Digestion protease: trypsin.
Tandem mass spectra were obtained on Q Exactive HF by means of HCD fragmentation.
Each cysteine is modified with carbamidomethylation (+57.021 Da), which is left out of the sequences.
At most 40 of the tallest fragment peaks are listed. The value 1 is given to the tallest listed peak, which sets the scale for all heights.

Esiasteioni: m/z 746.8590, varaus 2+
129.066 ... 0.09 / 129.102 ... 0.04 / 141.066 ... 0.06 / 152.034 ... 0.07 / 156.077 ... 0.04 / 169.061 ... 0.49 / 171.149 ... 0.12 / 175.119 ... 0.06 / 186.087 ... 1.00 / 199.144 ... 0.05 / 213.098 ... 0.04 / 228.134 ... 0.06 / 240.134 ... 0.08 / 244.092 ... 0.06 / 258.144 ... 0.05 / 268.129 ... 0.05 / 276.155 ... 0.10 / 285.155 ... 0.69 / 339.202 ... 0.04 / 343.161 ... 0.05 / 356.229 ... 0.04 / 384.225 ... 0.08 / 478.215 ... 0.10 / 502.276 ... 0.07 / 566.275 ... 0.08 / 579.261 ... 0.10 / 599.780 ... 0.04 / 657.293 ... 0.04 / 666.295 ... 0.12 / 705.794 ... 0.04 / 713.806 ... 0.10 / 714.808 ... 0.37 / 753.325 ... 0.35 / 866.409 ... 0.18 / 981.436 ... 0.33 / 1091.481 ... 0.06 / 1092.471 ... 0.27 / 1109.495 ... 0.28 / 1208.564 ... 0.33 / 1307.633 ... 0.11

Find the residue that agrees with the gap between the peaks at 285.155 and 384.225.
A gap of 99.070 fits valine (V), residue mass 99.068.

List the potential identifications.
GQVVQDISSTSDEK - 99%

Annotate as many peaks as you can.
{"186.09": "b2", "285.16": "b3", "169.06": "b2-NH3", "753.33": "y7", "981.44": "y9", "1208.56": "y11", "1109.50": "y10", "1092.47": "y10-NH3", "866.41": "y8", "666.30": "y6", "171.15": "int(VV-CO)", "1307.63": "y12", "276.16": "y2", "478.22": "y4", "579.26": "y5", "384.23": "b4", "1091.48": "y10-H2O", "244.09": "int(QD)", "228.13": "int(QV)", "258.14": "y2-H2O", "199.14": "int(VV)", "268.13": "b3-NH3", "343.16": "int(VQD)", "356.23": "a4", "129.10": "y1-H2O"}

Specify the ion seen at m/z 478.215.
m/z: 478.215 | Ion: y4 | Description: the last 4 residues (SDEK), charge 1+

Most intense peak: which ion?
m/z 186.087: b2, the first 2 residues (GQ), charge 1+.